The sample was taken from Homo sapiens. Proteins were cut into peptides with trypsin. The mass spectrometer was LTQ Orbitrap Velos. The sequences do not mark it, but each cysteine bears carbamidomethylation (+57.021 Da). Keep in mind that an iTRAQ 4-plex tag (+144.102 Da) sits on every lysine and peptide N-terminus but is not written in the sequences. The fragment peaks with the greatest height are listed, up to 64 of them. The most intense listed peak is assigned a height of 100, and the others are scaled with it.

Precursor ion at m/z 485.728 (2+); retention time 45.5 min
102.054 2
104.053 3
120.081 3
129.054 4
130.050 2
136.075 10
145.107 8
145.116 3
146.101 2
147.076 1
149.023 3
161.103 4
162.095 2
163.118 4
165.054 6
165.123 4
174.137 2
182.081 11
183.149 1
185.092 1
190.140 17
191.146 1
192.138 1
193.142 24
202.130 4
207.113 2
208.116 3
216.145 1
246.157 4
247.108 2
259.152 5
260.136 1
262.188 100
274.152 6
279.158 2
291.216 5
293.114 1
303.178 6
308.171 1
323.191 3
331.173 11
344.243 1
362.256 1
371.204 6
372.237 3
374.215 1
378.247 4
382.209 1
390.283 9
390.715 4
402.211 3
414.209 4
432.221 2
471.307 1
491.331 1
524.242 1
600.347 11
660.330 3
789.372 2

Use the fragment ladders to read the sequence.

With a charge of 2+, the precursor at m/z 485.728 amounts to 969.441 Da as a neutral molecule.

b series, N-terminal end first, starting from the mass of a proton (1.007):
b1 216.145: +215.138 = A with the terminal +144.10
b2 331.173: +115.028 = D
b3 432.221: +101.048 = T
b5 660.330: +228.109 = maybe D + L/I, or E + V, or M + P; order not shown
b6 789.372: +129.042 = E
Remaining mass between the last b ion and MH+ - H2O: 163.07 = Y

Result: ADT[gap 228.109]EY, incomplete where a mass is shown.

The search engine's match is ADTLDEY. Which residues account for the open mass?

228.109 = LD (calculated 228.111)
Peptide mass: 969.441 Da (calculated).

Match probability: 0.95
Peak labels:
m/z 331.173: b2+
m/z 182.081: y1+
m/z 136.075: imm(Y)
m/z 145.107: cleaved tag
m/z 303.178: a2+
m/z 414.209: b3-H2O+
m/z 660.330: b5+
m/z 432.221: b3+
m/z 789.372: b6+
m/z 102.054: imm(E)
m/z 293.114: y2-H2O+
m/z 216.145: b1+